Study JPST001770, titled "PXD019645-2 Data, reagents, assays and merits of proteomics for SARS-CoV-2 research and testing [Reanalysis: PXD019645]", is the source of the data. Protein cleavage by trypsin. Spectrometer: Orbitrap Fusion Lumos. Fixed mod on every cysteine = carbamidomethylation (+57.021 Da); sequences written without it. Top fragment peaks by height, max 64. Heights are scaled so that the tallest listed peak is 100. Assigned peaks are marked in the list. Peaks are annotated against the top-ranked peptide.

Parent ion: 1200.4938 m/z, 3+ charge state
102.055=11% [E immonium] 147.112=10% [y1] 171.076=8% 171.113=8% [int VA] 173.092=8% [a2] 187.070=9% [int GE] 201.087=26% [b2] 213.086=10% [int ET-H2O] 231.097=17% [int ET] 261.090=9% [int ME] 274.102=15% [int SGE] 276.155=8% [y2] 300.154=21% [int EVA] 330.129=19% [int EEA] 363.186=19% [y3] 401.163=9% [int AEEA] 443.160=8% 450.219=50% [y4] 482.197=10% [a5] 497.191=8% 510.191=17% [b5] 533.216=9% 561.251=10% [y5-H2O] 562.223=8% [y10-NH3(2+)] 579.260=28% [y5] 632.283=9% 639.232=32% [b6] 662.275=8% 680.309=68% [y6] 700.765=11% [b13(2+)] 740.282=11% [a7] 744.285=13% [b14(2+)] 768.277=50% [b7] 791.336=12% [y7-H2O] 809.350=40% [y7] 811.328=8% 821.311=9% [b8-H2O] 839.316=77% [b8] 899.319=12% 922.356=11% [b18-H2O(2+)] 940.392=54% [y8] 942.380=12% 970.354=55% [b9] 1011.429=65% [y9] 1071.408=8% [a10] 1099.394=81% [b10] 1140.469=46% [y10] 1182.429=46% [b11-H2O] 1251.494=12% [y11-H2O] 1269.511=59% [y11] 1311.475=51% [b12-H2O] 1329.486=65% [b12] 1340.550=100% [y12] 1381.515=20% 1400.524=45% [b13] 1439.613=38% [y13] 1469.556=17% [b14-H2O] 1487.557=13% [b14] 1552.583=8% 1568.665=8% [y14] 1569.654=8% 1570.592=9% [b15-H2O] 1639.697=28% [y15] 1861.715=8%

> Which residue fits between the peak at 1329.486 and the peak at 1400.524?
Observed difference: 71.038. Matching residue: alanine (A). Residue mass: 71.037.

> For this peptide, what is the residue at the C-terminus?
The residue is lysine (K).

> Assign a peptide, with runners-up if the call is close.
AEDGHEEAMETEASTSGEVAEVAEEAMETESSEK
Confidence: secure

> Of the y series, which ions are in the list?
y1, y2, y3, y4, y5, y6, y7, y8, y9, y10, y11, y12, y13, y14 and y15.